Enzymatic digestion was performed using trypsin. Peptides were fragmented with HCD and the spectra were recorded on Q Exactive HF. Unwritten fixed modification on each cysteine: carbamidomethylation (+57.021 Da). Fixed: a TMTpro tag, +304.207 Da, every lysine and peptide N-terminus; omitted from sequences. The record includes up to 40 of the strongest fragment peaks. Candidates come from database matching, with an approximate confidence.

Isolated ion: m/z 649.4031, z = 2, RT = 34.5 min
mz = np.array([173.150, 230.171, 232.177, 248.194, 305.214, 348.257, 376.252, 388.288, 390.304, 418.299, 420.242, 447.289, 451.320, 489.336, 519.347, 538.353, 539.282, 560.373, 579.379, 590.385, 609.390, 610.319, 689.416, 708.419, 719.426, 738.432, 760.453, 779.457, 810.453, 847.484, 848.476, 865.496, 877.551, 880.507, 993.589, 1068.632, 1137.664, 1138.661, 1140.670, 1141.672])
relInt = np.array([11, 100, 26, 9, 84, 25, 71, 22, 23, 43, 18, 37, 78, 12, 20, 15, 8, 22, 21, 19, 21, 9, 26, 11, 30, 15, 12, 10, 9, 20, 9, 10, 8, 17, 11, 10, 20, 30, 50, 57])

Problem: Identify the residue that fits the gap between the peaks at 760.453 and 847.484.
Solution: The gap amounts to 87.031; the matching residue is serine (S) at residue mass 87.032.

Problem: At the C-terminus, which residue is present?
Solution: K (lysine).

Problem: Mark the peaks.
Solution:
| m/z | ion |
|---|---|
| 305.214 | whole tag |
| 348.257 | a1 |
| 376.252 | b1 |
| 447.289 | b2 |
| 451.320 | y1 |
| 538.353 | y2 |
| 560.373 | b3 |
| 609.390 | y3 |
| 689.416 | b4 |
| 738.432 | y4 |
| 760.453 | b5 |
| 847.484 | b6 |

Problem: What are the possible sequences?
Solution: AAIEASK (prob. 0.99)

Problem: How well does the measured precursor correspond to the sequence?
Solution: Against the calculated m/z of 649.4022, the error is +1.4 ppm.

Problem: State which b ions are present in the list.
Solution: b1, b2, b3, b4, b5 and b6.

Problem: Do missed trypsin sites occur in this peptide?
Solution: No, none.